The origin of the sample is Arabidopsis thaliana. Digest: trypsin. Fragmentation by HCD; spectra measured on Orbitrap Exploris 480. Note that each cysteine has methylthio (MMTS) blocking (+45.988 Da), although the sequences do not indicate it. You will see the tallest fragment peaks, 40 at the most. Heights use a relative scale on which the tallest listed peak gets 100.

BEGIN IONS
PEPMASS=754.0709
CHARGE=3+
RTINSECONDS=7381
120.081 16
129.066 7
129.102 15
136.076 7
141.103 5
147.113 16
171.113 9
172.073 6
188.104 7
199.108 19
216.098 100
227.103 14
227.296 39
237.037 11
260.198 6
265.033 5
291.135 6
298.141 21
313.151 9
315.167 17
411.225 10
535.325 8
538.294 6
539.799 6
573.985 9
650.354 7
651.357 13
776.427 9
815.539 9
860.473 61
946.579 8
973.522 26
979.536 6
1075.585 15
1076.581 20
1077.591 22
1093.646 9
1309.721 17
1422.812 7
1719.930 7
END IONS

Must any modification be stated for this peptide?
No, none.

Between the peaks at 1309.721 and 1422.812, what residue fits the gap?
The observed gap, 113.091, agrees with the residue mass of leucine or isoleucine (L/I), 113.084.

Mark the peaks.
120.08 (immonium F), 129.10 (y1-H2O+), 147.11 (y1+), 171.11 (int GL), 188.10 (a2+), 199.11 (int PE-CO), 216.10 (b2+), 227.10 (int PE), 260.20 (y2+), 298.14 (b3-NH3+), 315.17 (b3+), 411.23 (int PAEL), 776.43 (y14++), 815.54 (y8+), 860.47 (y16++), 946.58 (y9+), 973.52 (y18++), 1093.65 (y10+), 1309.72 (y12+), 1422.81 (y13+), 1719.93 (y16+)

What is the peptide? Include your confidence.
TNVPEPAELSEFMAKVSGLLK (99%)

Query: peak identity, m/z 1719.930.
Identity of m/z 1719.930: y16+ - the last 16 residues (PAELSEFMAKVSGLLK), charge 1+.

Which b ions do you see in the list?
b2 and b3.